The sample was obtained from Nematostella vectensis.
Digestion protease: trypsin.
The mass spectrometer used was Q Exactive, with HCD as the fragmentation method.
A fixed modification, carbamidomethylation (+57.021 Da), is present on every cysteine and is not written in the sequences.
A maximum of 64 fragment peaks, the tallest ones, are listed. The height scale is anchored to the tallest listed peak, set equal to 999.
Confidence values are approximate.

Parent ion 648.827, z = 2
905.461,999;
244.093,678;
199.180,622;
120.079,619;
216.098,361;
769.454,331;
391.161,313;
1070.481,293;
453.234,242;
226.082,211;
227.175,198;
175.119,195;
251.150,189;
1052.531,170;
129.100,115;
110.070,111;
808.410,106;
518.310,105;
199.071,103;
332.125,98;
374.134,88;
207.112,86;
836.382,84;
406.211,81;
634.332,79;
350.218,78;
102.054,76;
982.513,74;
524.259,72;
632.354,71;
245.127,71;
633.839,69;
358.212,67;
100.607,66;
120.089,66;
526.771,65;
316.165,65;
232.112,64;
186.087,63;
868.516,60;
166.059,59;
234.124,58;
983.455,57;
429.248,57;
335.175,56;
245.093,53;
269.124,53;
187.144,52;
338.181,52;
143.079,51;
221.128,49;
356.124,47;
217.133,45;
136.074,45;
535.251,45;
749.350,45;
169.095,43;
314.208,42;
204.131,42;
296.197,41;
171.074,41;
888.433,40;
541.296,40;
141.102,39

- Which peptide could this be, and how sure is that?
  IISFSDVEAMGK
Estimated probability: 99%
Not ruled out: none close

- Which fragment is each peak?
  204.131 y2, 335.175 y3, 406.211 y4, 535.251 y5, 749.350 y7, 836.382 y8, 983.455 y9, 1070.481 y10, 227.175 b2, 314.208 b3, 296.197 b3-H2O, 199.180 a2, 332.125 int EAM, 102.054 Imm-E, 120.079 Imm-F

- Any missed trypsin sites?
  Missed cleavages: none.